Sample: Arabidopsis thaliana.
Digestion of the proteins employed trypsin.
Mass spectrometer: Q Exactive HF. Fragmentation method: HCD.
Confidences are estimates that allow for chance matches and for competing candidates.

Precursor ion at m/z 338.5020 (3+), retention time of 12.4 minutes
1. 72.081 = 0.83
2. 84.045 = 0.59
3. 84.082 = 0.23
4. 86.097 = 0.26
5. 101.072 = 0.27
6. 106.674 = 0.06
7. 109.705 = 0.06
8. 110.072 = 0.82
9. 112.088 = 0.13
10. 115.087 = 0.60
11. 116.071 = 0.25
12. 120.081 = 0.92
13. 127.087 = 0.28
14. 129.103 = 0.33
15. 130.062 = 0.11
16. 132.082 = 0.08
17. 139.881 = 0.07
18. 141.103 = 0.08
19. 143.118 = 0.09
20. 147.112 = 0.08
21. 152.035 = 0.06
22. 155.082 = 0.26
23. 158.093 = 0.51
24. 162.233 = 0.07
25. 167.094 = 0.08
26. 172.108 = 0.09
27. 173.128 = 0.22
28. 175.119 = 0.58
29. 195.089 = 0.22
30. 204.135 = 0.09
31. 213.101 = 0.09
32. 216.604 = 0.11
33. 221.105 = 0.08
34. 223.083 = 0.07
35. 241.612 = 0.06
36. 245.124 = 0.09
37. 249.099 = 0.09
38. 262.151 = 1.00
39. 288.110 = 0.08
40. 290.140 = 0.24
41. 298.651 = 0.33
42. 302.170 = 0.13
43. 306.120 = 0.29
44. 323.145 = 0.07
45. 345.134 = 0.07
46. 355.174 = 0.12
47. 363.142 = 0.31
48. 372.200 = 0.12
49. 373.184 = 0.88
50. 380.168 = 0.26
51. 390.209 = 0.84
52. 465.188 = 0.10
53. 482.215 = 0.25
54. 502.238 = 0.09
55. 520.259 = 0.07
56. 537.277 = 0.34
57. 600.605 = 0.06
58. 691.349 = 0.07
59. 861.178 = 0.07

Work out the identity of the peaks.
y1 175.119, y2 262.151, y3 390.209, y4 537.277, y6 691.349, b3 323.145, b4 380.168, y2-NH3 245.124, y3-H2O 372.200, y3-NH3 373.184, b3-NH3 306.120, b4-NH3 363.142, a2 158.093, int GP-CO 127.087, int GP 155.082, int HG-CO 167.094, int HG 195.089, imm. Q-NH3 84.045, imm. Q 101.072, imm. H 110.072, imm. R-NH3 112.088, imm. F 120.081

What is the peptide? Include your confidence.
GQHGPFQSR (prob. 98%)

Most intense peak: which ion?
Assignment for m/z 262.151: y2, i.e. the last 2 residues (SR), charge 1+.

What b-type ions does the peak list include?
b3 and b4.

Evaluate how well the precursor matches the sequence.
The theoretical value, m/z 338.5019, yields a relative error of +0.3 ppm.